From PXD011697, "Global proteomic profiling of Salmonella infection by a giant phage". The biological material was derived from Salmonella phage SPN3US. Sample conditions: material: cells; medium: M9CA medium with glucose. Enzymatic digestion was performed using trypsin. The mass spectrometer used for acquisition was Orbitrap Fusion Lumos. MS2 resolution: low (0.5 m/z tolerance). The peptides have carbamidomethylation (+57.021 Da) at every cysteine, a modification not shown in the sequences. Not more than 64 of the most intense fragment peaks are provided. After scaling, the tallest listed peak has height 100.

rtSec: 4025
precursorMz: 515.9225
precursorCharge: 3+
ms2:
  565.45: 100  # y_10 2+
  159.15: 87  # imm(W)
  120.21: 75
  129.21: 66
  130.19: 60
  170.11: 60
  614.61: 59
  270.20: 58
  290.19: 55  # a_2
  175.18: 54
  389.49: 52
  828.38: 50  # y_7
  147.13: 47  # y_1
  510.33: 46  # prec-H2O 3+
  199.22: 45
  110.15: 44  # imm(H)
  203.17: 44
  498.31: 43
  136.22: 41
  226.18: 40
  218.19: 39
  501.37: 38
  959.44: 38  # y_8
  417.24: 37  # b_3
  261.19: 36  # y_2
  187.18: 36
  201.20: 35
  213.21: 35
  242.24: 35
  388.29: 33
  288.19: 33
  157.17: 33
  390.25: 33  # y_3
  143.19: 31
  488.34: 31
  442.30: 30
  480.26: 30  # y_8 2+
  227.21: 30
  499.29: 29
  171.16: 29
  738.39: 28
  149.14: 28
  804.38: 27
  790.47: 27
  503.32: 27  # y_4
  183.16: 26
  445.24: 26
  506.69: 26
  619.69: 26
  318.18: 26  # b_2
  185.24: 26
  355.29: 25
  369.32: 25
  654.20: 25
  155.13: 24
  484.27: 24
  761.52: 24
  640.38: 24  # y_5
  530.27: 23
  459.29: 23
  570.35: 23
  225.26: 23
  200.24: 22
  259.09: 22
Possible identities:
  WMVGLMSTHIENK, 0.99
PTMs: none
Molecular formula: C68H108N18O19S2
Theoretical neutral mass: 1544.7480 Da
Error: -1.5 ppm
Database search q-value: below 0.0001
Source protein: Putative DNA-directed RNA polymerase beta subunit 1 (SPN3US_0023, G5DEB6)
Protein's organism: Salmonella phage
Order taken from the database: W1-M2, G4-L5, S7-T8